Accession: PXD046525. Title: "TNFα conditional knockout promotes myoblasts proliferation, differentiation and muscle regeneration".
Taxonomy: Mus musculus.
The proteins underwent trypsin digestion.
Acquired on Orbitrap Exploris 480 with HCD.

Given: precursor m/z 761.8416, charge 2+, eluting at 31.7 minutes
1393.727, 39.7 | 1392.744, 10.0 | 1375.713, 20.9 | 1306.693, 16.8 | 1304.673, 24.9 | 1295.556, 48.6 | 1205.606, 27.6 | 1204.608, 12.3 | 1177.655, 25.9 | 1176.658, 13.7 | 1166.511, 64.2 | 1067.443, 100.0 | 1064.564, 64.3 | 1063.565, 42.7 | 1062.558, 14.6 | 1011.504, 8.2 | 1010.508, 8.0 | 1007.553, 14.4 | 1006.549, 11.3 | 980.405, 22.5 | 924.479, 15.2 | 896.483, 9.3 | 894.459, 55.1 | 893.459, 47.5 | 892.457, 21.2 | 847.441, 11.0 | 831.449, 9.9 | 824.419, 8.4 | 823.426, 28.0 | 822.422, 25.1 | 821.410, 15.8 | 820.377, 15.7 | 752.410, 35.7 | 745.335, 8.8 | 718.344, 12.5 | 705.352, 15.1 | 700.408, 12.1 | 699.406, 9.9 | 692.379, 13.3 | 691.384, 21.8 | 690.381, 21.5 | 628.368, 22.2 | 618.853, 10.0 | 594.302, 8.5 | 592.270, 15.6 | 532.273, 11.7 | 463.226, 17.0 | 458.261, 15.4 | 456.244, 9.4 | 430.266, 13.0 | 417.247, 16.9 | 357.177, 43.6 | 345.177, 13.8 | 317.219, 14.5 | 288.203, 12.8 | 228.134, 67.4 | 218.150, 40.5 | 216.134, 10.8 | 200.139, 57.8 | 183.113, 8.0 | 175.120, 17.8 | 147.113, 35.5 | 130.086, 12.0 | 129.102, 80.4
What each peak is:
175.120 y1 +R
463.226 y5
592.270 y6 +E
705.352 y7 +L
820.377 y8 +D
980.405 y9 +C(cam)
1067.443 y10 +S
1166.511 y11 +V
1295.556 y12 +E
228.134 b2 +NL
357.177 b3 +E
456.244 b4 +V
200.139 a2
ID: NLEVSC(cam)DLESGGSR (high)
PTMs: carbamidomethylation on C6 | Calculated monoisotopic mass: 1521.6729 Da | Error: -2.8 ppm | Matched intensity: 32% | Backbone bonds with an ion: 9 of 13 | Measured neutral mass: 1521.669 Da | Order not shown by the fragments: N1-L2, S10-S13
Another precursor seems to contribute: KSEIGIAMGSGTAVAK (2+), giving y1 147.113, b2 216.134, y2 218.150, y3 317.219, b3 345.177, b4 458.261, b6 628.368, y8 690.381, b7 699.406, y10 892.457, y12 1062.558